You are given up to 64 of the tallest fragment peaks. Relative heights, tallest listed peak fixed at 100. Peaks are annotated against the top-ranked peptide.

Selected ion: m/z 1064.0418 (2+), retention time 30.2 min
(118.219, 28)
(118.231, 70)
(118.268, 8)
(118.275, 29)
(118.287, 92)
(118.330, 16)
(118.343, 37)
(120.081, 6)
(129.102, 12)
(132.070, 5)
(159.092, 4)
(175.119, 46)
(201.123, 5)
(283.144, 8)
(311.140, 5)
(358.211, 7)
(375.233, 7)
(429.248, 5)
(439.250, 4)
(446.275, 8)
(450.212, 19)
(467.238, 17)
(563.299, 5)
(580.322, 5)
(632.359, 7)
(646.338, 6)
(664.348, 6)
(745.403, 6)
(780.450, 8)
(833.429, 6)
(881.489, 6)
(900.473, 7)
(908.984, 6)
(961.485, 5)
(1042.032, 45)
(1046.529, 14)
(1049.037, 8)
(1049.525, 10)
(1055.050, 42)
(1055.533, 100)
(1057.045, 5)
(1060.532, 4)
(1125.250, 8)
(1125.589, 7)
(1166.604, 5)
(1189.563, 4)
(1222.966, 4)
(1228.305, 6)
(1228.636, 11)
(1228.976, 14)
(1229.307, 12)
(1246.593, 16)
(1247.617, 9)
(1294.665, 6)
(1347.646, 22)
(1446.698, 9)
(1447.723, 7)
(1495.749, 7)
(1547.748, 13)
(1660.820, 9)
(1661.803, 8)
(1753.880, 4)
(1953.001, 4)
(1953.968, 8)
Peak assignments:
175.119 y1
375.233 y3
446.275 y4
632.359 y5
833.429 y7
961.485 y8
1189.563 y10
1246.593 y11
1347.646 y12
1446.698 y13
1547.748 y14
1660.820 y15
908.984 y16^2
311.140 b2
467.238 b3
580.322 b4
780.450 b6
881.489 b7
1166.604 b10
1294.665 b11
1495.749 b13
358.211 y3-17
429.248 y4-17
900.473 y16-17^2
450.212 b3-17
563.299 b4-17
664.348 b5-17
283.144 a2
439.250 a3
1055.050 prec-18^2
1055.533 prec-17^2
201.123 int. TV
120.081 imm(F)
159.092 imm(W)
ID: YFRITVTGNNQSNWASIR [0.99]
Modified residues: none; Calculated mass: 2126.0657 Da; Mass error: +1.6 ppm; Explained intensity: 47%; Bonds covered: 13 of 17; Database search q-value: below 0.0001; Species: Akkermansia muciniphila; Stretches of unproven order: Y1-F2, S12-N13, S16-I17

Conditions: The sample comes from Akkermansia muciniphila ATCC BAA-835. Experimental condition: strain: MucT (ATCC BAA-835); material: cells; medium: basal medium; treatment: vehicle control; time: 21 h. Digestion enzyme: trypsin. The fragmentation method was HCD, and the measurements were made on Orbitrap Exploris 480.